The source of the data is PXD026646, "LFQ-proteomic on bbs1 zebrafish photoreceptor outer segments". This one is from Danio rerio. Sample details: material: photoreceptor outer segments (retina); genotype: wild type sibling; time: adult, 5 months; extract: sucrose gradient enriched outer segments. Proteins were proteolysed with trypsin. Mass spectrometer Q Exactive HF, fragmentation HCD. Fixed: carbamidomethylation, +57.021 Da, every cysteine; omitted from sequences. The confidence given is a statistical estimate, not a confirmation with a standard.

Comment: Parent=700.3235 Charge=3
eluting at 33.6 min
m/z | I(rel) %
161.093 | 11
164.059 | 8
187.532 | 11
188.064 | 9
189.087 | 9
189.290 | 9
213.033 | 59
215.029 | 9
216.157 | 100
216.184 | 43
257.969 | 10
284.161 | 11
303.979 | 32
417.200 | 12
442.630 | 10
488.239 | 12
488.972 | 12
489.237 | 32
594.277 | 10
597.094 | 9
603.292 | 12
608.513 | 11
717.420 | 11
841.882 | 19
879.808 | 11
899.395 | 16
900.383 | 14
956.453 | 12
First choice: TSLDFSENHNGSIGHSGPSR [60%]
Neutral mass: 2097.949 Da
Annotated peaks:
161.093	a2
189.087	b2
284.161	b3-18
417.200	b4
594.277	y12-18^2
603.292	y12^2
841.882	y16^2
899.395	y17^2